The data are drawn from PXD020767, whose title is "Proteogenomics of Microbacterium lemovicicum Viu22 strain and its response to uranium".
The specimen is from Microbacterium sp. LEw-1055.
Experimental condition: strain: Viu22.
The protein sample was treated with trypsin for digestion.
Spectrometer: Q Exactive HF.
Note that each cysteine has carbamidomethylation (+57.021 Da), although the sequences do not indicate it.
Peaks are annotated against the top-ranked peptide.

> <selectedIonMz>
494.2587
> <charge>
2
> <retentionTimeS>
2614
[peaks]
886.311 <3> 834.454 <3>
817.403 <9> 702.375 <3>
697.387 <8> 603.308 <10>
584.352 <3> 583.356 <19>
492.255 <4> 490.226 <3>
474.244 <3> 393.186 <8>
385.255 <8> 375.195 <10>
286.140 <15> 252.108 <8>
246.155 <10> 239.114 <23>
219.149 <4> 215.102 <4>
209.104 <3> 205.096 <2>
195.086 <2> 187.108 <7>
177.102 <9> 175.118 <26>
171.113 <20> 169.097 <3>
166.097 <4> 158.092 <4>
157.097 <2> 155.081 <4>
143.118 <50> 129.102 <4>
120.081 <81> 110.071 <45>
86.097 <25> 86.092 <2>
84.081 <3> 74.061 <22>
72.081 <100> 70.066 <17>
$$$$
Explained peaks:
175.118 → y_1
246.155 → y_2
375.195 → y_3
490.226 → y_4
603.308 → y_5
702.375 → y_6
817.403 → y_7
171.113 → b_2
286.140 → b_3
158.092 → y_1-NH3
143.118 → a_2
187.108 → internal VD-CO
215.102 → internal VD
72.081 → immonium V
86.097 → immonium L/I
Peptide: AVDVLDEAR
Certainty: 99%
Explained intensity: 50% | Stretches of unproven order: A1-V2